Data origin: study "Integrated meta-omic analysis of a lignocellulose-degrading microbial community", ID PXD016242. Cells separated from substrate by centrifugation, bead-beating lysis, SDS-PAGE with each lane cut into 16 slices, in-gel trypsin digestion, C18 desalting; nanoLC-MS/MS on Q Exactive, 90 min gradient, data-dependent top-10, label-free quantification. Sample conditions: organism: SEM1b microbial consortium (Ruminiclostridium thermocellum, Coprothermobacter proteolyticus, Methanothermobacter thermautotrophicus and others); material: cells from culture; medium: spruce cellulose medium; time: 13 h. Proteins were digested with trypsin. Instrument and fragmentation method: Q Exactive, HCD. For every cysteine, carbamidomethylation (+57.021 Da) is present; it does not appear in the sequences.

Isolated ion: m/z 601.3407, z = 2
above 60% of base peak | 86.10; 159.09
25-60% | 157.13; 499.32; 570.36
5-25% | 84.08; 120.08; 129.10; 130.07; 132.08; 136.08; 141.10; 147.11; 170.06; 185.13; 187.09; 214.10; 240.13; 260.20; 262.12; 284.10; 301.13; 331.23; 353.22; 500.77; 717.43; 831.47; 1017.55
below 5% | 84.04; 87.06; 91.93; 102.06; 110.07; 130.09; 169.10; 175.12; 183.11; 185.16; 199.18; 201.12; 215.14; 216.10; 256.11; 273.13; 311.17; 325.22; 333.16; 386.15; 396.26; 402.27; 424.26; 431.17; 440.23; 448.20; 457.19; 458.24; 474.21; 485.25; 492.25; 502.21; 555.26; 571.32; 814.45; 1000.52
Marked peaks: 147.11: y1 +K, 260.20: y2 +L, 331.23: y3 +A, 402.27: y4 +A, 499.32: y5 +P, 570.36: y6 +A, 717.43: y7 +F, 831.47: y8 +N, 1017.55: y9 +W, 185.13: b2 +AI, 485.25: b4 +WN, 129.10: y1-H2O, 130.09: y1-NH3, 814.45: y8-NH3, 1000.52: y9-NH3, 500.77: y9-NH3^2, 157.13: a2, 141.10: int AP-CO, 169.10: int AP, 240.13: int APA, 262.12: int NF, 273.13: int WN-CO, 301.13: int WN, 311.17: int APAA, 333.16: int NFA, 353.22: int PAAL, 448.20: int WNF, 84.08: K-NH3 immonium, 86.10: L/I immonium, 87.06: N immonium, 120.08: F immonium, 159.09: W immonium
Proposed peptide: AIWNFAPAALK - 99%
Elemental formula: C59H88N14O13
Calculated monoisotopic mass: 1200.6655 Da
Intensity explained: 78%